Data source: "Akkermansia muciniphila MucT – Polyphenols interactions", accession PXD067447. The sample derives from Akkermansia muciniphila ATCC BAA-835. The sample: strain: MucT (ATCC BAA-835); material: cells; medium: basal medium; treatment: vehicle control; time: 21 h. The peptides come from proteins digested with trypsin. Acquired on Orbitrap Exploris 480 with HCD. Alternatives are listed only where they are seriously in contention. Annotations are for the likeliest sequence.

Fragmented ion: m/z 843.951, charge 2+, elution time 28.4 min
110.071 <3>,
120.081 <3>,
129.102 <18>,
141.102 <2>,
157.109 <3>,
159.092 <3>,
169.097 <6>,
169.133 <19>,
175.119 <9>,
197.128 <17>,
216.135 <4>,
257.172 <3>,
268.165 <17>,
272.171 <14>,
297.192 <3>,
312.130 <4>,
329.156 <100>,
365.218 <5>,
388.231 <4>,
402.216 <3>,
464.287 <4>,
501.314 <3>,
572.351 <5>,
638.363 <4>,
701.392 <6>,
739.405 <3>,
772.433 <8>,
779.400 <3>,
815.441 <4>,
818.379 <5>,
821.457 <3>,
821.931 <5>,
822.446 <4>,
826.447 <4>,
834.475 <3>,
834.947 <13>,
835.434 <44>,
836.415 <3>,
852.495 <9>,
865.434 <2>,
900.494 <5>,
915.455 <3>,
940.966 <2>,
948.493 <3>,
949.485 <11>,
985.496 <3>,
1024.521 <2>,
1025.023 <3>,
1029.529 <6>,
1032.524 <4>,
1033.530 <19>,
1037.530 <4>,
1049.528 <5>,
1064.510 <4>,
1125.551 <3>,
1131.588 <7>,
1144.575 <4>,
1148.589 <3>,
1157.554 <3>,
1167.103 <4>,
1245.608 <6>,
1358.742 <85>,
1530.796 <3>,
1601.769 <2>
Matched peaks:
y1 +R	175.12
y8	948.49
y9 +T	1049.53
y10 +V	1148.59
y12 +PI	1358.74
y14 +GD	1530.80
b3 +RGD	329.16
b6 +PIV	638.36
b7 +T	739.41
b8 +L	852.50
y1-H2O	157.11
y7-NH3	818.38
y9-NH3	1032.52
y10-NH3	1131.59
b3-NH3	312.13
b8-H2O	834.48
parent-H2O²⁺	834.95
parent-NH3²⁺	835.43
imm F	120.08
Proposed peptides:
- RGDPIVTLPSFQNSR - high
Mods: none
Chemical formula: C73H119N23O23
Monoisotopic mass: 1685.8849 Da
Cleavages seen: 7 of 14
Protein match: Sulfate adenylyltransferase subunit 1 (cysN, B2URN7)
Residues: 262-276
Species: Akkermansia muciniphila
Observed mass: 1685.887 Da
Order taken from the database: G2-D3, P4-I5, P9-S14